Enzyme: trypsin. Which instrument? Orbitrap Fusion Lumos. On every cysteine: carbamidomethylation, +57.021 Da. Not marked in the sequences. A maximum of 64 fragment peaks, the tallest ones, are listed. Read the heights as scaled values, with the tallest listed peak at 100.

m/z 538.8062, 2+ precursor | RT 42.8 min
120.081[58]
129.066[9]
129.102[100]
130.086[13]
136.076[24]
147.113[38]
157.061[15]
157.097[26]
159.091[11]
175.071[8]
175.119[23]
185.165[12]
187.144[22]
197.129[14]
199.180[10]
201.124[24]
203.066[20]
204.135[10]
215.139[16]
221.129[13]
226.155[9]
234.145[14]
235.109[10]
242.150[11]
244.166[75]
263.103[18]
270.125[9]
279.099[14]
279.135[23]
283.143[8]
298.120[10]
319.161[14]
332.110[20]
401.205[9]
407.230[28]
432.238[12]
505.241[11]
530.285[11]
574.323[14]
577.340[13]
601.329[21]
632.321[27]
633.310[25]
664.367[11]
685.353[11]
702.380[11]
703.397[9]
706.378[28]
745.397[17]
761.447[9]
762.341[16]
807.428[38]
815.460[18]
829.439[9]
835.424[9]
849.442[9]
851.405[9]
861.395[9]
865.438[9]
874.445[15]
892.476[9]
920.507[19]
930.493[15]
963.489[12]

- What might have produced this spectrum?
  GVLTEAVYPK
Probability correct: 0.99

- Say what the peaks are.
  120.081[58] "unknown"
129.066[9] "unknown"
129.102[100] "a(2)"
130.086[13] "y(1)-NH3"
136.076[24] "imm(Y)"
147.113[38] "y(1)"
157.061[15] "unknown"
157.097[26] "b(2)"
159.091[11] "unknown"
175.071[8] "unknown"
175.119[23] "unknown"
185.165[12] "unknown"
187.144[22] "unknown"
197.129[14] "unknown"
199.180[10] "unknown"
201.124[24] "unknown"
203.066[20] "unknown"
204.135[10] "unknown"
215.139[16] "unknown"
221.129[13] "unknown"
226.155[9] "y(2)-H2O"
234.145[14] "unknown"
235.109[10] "unknown"
242.150[11] "unknown"
244.166[75] "y(2)"
263.103[18] "unknown"
270.125[9] "unknown"
279.099[14] "unknown"
279.135[23] "unknown"
283.143[8] "unknown"
298.120[10] "unknown"
319.161[14] "unknown"
332.110[20] "unknown"
401.205[9] "int. TEAV"
407.230[28] "y(3)"
432.238[12] "unknown"
505.241[11] "unknown"
530.285[11] "prec-NH3++"
574.323[14] "unknown"
577.340[13] "y(5)"
601.329[21] "unknown"
632.321[27] "unknown"
633.310[25] "unknown"
664.367[11] "unknown"
685.353[11] "unknown"
702.380[11] "unknown"
703.397[9] "unknown"
706.378[28] "y(6)"
745.397[17] "unknown"
761.447[9] "unknown"
762.341[16] "unknown"
807.428[38] "y(7)"
815.460[18] "unknown"
829.439[9] "unknown"
835.424[9] "unknown"
849.442[9] "unknown"
851.405[9] "unknown"
861.395[9] "unknown"
865.438[9] "unknown"
874.445[15] "unknown"
892.476[9] "unknown"
920.507[19] "y(8)"
930.493[15] "b(9)"
963.489[12] "unknown"
Likely co-fragmented peptide: SDELAEAWR, charge 2, m/z 538.76; its peaks: y(1) 175.119, b(2) 203.066, b(3) 332.110, y(3) 432.238, y(6) 745.397, y(7) 874.445